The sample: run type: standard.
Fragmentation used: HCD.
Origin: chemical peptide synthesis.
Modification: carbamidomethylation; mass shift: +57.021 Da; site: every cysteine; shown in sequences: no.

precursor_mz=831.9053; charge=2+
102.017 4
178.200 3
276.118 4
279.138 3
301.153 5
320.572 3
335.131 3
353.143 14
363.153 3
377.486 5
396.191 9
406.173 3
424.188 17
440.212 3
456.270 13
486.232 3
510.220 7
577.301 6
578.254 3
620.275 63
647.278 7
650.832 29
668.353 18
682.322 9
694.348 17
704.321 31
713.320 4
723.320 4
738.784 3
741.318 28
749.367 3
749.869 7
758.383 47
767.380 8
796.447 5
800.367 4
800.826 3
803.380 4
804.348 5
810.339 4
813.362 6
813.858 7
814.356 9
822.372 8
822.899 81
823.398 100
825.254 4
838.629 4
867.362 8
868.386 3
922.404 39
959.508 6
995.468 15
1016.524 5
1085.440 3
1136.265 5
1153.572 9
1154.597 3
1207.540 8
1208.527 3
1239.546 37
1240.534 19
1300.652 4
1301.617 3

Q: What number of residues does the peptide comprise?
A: Its length is 13 residues.

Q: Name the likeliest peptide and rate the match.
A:
1) WIRPDKYGHFSQE (confidence 99%)

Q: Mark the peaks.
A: 276.12 (y2); 363.15 (y3); 456.27 (b3); 510.22 (y4); 577.30 (b9++); 647.28 (y5); 650.83 (b10++); 668.35 (b5); 682.32 (y11++); 694.35 (b11++); 749.37 (b12-H2O++); 749.87 (b12-NH3++); 758.38 (b12++); 796.45 (b6); 822.90 (precursor-H2O++); 823.40 (precursor-NH3++); 867.36 (y7); 959.51 (b7); 995.47 (y8); 1016.52 (b8); 1153.57 (b9); 1207.54 (y10); 1300.65 (b10)

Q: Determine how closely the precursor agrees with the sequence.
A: The expected m/z is 831.9048, making the error +0.6 ppm.

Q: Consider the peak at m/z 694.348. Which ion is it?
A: m/z 694.348, ion b11++, the first 11 residues (WIRPDKYGHFS), charge 2+.